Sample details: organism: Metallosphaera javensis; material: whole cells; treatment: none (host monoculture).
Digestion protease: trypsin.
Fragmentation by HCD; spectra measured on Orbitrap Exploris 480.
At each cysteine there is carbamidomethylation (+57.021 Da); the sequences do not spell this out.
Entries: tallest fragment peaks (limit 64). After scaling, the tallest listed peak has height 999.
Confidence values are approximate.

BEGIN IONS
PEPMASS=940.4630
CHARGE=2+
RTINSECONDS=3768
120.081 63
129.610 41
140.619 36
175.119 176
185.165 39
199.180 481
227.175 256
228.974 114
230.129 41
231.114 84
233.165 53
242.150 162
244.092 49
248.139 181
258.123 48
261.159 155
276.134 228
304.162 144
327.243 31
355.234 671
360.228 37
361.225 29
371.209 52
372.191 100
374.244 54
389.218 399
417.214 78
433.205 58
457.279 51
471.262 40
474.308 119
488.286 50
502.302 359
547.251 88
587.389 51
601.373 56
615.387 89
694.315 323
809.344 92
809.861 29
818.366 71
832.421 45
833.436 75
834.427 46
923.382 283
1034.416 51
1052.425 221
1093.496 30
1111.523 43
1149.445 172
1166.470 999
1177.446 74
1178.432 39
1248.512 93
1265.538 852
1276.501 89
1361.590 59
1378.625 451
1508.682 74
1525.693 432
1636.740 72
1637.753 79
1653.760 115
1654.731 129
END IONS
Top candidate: IIQFLVNENDFNEER
Chance of being right: 99%
Other possibilities: none found
Mass error: +0.1 ppm | Explained intensity: 82% | Measured neutral mass: 1878.911 Da
Annotated peaks: 120.081 (imm(F)) | 175.119 (y_1+) | 199.180 (a_2+) | 227.175 (b_2+) | 233.165 (internal FL-CO) | 242.150 (internal IQ) | 244.092 (internal NE) | 248.139 (internal QF-CO) | 261.159 (internal FL) | 276.134 (internal QF) | 304.162 (y_2+) | 355.234 (b_3+) | 360.228 (internal FLV) | 389.218 (internal IQF) | 433.205 (y_3+) | 474.308 (a_4+) | 488.286 (internal QFLV) | 502.302 (b_4+) | 547.251 (y_4+) | 587.389 (a_5+) | 615.387 (b_5+) | 694.315 (y_5+) | 809.344 (y_6+) | 818.366 (y_13-H2O++) | 923.382 (y_7+) | 1034.416 (y_8-H2O+) | 1052.425 (y_8+) | 1149.445 (y_9-NH3+) | 1166.470 (y_9+) | 1248.512 (y_10-NH3+) | 1265.538 (y_10+) | 1361.590 (y_11-NH3+) | 1378.625 (y_11+) | 1525.693 (y_12+) | 1653.760 (y_13+)